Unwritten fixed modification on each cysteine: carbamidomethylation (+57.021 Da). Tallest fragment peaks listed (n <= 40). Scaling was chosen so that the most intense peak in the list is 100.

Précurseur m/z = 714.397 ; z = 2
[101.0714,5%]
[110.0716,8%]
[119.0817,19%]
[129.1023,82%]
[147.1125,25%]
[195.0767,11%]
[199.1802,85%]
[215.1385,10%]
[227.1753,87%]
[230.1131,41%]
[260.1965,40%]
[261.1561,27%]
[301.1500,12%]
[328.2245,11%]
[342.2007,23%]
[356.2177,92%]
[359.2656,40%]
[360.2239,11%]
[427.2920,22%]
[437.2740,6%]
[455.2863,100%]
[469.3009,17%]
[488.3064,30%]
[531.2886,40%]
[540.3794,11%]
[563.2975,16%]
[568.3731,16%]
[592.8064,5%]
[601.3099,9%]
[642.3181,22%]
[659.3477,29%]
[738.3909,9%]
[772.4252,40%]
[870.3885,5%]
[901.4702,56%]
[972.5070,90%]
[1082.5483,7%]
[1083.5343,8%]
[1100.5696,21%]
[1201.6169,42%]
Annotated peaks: 101.0714 is Q immonium | 129.1023 is y1-H2O | 147.1125 is y1 | 199.1802 is a2 | 215.1385 is int(LT) | 227.1753 is b2 | 230.1131 is int(TQ) | 261.1561 is y2 | 301.1500 is int(TQA) | 328.2245 is b3 | 360.2239 is y3 | 531.2886 is y5 | 592.8064 is y11-NH3²⁺ | 601.3099 is y11²⁺ | 642.3181 is y6-NH3 | 659.3477 is y6 | 772.4252 is y7 | 901.4702 is y8 | 972.5070 is y9 | 1082.5483 is y10-H2O | 1083.5343 is y10-NH3 | 1100.5696 is y10 | 1201.6169 is y11
First choice: LLTQAEIQGNVNK 0.99
PTMs: none
Theoretical neutral mass: 1426.7780 Da
Bonds covered: 10 of 12
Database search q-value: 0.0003
Organism: Nematostella vectensis
Order taken from the database: G9-N10

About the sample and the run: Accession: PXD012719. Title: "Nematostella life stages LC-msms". Biological source: Nematostella vectensis. The protein sample was treated with trypsin for digestion. The spectra were recorded on Q Exactive. Processing: isotope clusters collapsed and converted to charge 1; other peaks left as measured.